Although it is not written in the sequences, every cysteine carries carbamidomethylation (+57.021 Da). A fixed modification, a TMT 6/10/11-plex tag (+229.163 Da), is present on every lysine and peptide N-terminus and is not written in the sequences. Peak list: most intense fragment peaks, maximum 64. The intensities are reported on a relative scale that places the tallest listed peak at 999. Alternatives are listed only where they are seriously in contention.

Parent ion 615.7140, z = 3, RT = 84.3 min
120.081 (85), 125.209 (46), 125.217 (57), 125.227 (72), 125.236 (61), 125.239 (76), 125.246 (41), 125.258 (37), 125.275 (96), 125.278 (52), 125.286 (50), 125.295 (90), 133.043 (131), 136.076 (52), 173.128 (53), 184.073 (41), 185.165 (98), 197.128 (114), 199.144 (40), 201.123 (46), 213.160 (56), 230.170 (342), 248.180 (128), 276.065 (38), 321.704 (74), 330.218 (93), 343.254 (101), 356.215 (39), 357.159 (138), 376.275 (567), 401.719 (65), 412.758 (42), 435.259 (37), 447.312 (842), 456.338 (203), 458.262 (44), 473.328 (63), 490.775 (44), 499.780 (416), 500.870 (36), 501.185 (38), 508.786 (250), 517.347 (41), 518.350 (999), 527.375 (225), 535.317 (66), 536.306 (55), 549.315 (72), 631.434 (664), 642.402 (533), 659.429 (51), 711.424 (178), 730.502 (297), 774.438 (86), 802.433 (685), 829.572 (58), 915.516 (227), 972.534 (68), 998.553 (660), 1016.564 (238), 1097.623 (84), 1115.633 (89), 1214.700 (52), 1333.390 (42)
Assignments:
376.275 → y(1) +K
447.312 → y(2) +A
518.350 → y(3) +A
631.434 → y(4) +I
730.502 → y(5) +V
829.572 → y(6) +V
343.254 → b(1) +L
456.338 → b(2) +L
527.375 → b(3) +A
642.402 → b(4) +D
802.433 → b(5) +C
915.516 → b(6) +L
1016.564 → b(7) +T
1115.633 → b(8) +V
1214.700 → b(9) +V
998.553 → b(7)-H2O
1097.623 → b(8)-H2O
774.438 → a(5)
173.128 → TV-CO internal
185.165 → VI-CO internal
199.144 → VV internal
201.123 → TV internal
213.160 → VI internal
276.065 → DC internal
133.043 → imm(C(cam))
230.170 → whole tag
What it could be:
- LLADCLTVVIAAK	0.99
PTMs: only the fixed ones | Formula: C78[13C]8H151N17[15N]2O22S | Calculated mass: 1844.1211 Da | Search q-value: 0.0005 | Observed mass: 1844.120 Da

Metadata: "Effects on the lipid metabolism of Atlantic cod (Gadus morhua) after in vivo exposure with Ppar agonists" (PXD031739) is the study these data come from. Sample from Gadus morhua. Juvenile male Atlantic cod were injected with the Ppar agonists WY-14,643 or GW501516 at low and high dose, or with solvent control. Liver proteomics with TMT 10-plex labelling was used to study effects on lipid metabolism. Sample conditions: material: liver. Digestion enzyme: trypsin. The measurements used Q Exactive as the mass spectrometer and HCD for fragmentation.